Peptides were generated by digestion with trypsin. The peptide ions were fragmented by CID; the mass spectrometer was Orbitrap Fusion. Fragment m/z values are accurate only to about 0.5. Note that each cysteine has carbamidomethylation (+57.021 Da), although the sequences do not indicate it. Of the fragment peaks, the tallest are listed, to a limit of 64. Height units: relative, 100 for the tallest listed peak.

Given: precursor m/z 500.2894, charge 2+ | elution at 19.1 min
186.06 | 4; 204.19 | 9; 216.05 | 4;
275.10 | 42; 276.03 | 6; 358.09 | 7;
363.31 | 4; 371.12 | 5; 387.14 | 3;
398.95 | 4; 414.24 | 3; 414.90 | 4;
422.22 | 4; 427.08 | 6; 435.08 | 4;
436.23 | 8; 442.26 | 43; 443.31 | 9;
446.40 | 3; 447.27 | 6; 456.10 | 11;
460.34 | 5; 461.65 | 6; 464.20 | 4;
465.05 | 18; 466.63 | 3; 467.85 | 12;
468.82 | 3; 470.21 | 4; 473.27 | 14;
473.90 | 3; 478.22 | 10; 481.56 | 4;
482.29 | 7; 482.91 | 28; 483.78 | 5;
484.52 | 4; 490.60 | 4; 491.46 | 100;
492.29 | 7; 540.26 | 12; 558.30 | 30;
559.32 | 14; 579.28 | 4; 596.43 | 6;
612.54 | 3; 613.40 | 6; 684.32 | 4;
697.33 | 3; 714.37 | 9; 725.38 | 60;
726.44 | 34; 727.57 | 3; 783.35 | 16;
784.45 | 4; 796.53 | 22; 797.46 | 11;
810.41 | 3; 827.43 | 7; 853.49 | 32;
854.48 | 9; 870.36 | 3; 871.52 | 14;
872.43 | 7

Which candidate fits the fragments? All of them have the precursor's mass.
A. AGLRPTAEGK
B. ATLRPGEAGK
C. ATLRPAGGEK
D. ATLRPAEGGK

Answer B: ATLRPGEAGK.

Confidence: 0.99
Matched peaks: 204.19 -> y_2 | 275.10 -> y_3 | 387.14 -> y_4-NH3 | 442.26 -> b_4 | 443.31 -> b_4+i | 465.05 -> y_9(2+) | 491.46 -> prec-H2O(2+) | 540.26 -> y_6-H2O | 558.30 -> y_6 | 559.32 -> y_6+i | 579.28 -> b_6-NH3 | 596.43 -> b_6 | 714.37 -> y_7 | 725.38 -> b_7 | 726.44 -> b_7+i | 796.53 -> b_8 | 797.46 -> b_8+i | 810.41 -> y_8-NH3 | 827.43 -> y_8 | 853.49 -> b_9 | 854.48 -> b_9+i